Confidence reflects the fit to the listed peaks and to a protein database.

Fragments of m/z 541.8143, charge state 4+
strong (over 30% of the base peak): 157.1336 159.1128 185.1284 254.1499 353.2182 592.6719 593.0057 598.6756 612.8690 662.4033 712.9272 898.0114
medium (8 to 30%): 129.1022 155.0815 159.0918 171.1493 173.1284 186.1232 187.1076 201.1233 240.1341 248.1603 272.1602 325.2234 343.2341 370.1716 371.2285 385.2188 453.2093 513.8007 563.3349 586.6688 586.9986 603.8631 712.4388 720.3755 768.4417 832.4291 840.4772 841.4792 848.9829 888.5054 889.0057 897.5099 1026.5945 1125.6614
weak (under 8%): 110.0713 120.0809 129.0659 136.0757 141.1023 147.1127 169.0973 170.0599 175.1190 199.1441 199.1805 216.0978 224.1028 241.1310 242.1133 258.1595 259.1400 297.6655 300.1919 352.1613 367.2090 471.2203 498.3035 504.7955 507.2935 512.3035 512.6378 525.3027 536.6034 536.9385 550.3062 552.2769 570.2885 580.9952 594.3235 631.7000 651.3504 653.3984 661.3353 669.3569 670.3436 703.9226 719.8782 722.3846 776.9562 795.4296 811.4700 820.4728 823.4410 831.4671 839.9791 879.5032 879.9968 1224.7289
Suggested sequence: LASVPGSQTVVVK(+57.02)EITIHTK [90%]
Modified residues: carbamidomethylation on K13
Monoisotopic mass: 2163.2263 Da
Precursor mass error: +0.8 ppm
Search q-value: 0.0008
Taxon: Homo sapiens
Neutral mass: 2163.228 Da
Order taken from the database: L1-A2, I15-T16
Ions assigned: 147.11 = y1, 248.16 = y2, 385.22 = y3, 498.30 = y4, 712.44 = y6, 841.48 = y7, 1026.59 = y8, 513.80 = y8++, 1125.66 = y9, 563.33 = y9++, 1224.73 = y10, 612.87 = y10++, 662.40 = y11++, 712.93 = y12++, 776.96 = y13++, 820.47 = y14++, 848.98 = y15++, 897.51 = y16++, 598.68 = y16+++, 631.70 = y17+++, 185.13 = b2, 272.16 = b3, 371.23 = b4, 525.30 = b6, 129.10 = y1-H2O, 367.21 = y3-H2O, 504.80 = y8-H2O++, 603.86 = y10-H2O++, 653.40 = y11-H2O++, 703.92 = y12-H2O++, 768.44 = y13-NH3++, 811.47 = y14-H2O++, 839.98 = y15-H2O++, 840.48 = y15-NH3++, 888.51 = y16-H2O++, 254.15 = b3-H2O, 353.22 = b4-H2O, 507.29 = b6-H2O, 594.32 = b7-H2O, 722.38 = b8-H2O, 157.13 = a2, 343.23 = a4, 155.08 = int. PG, 159.11 = int. SV-CO, 169.10 = int. SV-H2O, 171.15 = int. VV-CO, 173.13 = int. TV-CO, 187.11 = int. SV, 199.14 = int. VV, 201.12 = int. TV, 216.10 = int. SQ, 224.10 = int. PGS-H2O, 242.11 = int. PGS, 300.19 = int. TVV, 370.17 = int. PGSQ, 471.22 = int. PGSQT, 570.29 = int. PGSQTV, 110.07 = H immonium, 889.01 = y16-H2O++ isotope, 898.01 = y16++ isotope

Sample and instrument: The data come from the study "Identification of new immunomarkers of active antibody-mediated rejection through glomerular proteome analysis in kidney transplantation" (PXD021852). The sample comes from Homo sapiens. Experimental condition: material: laser-microdissected glomeruli from FFPE kidney allograft biopsy. Protein digestion was performed with trypsin. Acquired on Orbitrap Fusion Lumos.